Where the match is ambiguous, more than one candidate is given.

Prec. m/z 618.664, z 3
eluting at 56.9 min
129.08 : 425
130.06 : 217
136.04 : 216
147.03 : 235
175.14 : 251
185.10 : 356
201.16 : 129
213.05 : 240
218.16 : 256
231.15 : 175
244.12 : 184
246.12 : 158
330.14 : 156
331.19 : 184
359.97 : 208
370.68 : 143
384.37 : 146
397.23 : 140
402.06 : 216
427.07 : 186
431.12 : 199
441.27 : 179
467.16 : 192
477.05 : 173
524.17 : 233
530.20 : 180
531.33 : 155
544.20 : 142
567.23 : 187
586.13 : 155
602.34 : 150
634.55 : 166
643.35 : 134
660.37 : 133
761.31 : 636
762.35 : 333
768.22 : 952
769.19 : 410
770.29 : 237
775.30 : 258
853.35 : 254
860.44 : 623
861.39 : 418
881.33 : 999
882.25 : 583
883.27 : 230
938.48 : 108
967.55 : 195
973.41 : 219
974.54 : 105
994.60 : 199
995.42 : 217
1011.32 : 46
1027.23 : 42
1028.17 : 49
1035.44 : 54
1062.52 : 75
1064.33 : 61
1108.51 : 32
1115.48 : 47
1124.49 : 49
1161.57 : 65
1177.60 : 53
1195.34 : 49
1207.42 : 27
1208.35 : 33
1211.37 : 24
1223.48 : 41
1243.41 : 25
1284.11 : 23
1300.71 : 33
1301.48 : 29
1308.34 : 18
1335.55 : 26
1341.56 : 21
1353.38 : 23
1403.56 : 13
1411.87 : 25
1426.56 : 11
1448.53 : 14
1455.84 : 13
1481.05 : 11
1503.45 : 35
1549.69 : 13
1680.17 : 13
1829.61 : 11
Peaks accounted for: y1-H2O (129.08), y1 (147.03), y2 (218.16), y3 (331.19), y4 (402.06), y8 2+ (431.12), b9 2+ (441.27), b5 (467.16), b6 (524.17), y10 2+ (544.20), y6 (660.37), y7 (761.31), b8 (768.22), b8 isotope (769.19), y8 (860.44), y8 isotope (861.39), b9 (881.33), b9 isotope (882.25), y9 (973.41), y9 isotope (974.54), b12-NH3 (1177.60)
Candidate sequences:
1. NSGHAGPFIIVTEEAIAK, 0.99
Share of listed intensity explained: 50%
Bond coverage: 11 of 17
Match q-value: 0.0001
Order not fixed by the main ion series: N1-A5, P7-F8

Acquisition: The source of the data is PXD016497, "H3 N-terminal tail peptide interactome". The analysed material came from Xenopus laevis. The sample: material: egg extract; extract: biotinylated H3.3 N-terminal tail peptide pull-down, streptavidin beads. Cleaved with trypsin. Acquisition: HCD on Orbitrap Fusion. Fragments were measured at unit resolution, so match them within 0.5 m/z.